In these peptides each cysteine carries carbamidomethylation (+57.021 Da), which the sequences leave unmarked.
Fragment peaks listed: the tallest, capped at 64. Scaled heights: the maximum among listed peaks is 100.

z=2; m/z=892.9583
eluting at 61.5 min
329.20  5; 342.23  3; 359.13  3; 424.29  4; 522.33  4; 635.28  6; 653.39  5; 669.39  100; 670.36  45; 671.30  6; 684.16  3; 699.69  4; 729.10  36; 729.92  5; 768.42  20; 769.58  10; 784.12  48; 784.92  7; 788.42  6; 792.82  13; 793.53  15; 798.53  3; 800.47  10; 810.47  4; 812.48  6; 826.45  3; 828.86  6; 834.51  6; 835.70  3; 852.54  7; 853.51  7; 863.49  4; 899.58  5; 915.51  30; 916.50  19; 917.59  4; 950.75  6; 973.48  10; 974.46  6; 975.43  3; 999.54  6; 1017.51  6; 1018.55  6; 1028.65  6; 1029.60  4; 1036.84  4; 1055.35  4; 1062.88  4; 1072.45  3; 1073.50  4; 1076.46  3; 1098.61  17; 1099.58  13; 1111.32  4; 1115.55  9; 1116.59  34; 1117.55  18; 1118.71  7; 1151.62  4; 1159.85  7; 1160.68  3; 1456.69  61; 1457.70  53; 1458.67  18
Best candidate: SIQPEDSIFVPYYVK
Assignment confidence: firm
PTMs: none
Elemental formula: C85H125N17O25
Calculated monoisotopic mass: 1783.9033 Da
Error: -0.7 ppm
Matched intensity: 64%
Protein match: MIF4G domain-containing protein (TCDM_03311, V5BTU8)
Residues: 193-207
Neutral mass: 1783.902 Da
Stretches of unproven order: S1-I2, P4-D6, P11-K15
Ions assigned:
329.20  5 = b3; 342.23  3 = n/a; 359.13  3 = n/a; 424.29  4 = n/a; 522.33  4 = n/a; 635.28  6 = n/a; 653.39  5 = b6-NH3; 669.39  100 = y5; 670.36  45 = n/a; 671.30  6 = n/a; 684.16  3 = n/a; 699.69  4 = n/a; 729.10  36 = y12²⁺; 729.92  5 = n/a; 768.42  20 = y6; 769.58  10 = y6 iso1; 784.12  48 = y13-H2O²⁺; 784.92  7 = n/a; 788.42  6 = n/a; 792.82  13 = y13²⁺; 793.53  15 = n/a; 798.53  3 = n/a; 800.47  10 = n/a; 810.47  4 = n/a; 812.48  6 = n/a; 826.45  3 = n/a; 828.86  6 = n/a; 834.51  6 = n/a; 835.70  3 = n/a; 852.54  7 = b8-H2O; 853.51  7 = n/a; 863.49  4 = n/a; 899.58  5 = n/a; 915.51  30 = y7; 916.50  19 = y7 iso1; 917.59  4 = n/a; 950.75  6 = n/a; 973.48  10 = n/a; 974.46  6 = n/a; 975.43  3 = n/a; 999.54  6 = b9-H2O; 1017.51  6 = b9; 1018.55  6 = n/a; 1028.65  6 = y8; 1029.60  4 = y8 iso1; 1036.84  4 = n/a; 1055.35  4 = n/a; 1062.88  4 = n/a; 1072.45  3 = n/a; 1073.50  4 = n/a; 1076.46  3 = n/a; 1098.61  17 = y9-NH3 or b10-H2O; 1099.58  13 = n/a; 1111.32  4 = n/a; 1115.55  9 = y9; 1116.59  34 = b10; 1117.55  18 = b10 iso1; 1118.71  7 = n/a; 1151.62  4 = n/a; 1159.85  7 = n/a; 1160.68  3 = n/a; 1456.69  61 = y12; 1457.70  53 = y12 iso1; 1458.67  18 = n/a

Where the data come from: Organism: Trypanosoma cruzi Dm28c. Recorded for this sample: strain: Dm28c; genotype: wild type. Protein digestion was performed with trypsin. Spectra from LTQ Orbitrap XL ETD. Fragment m/z values are accurate only to about 0.5.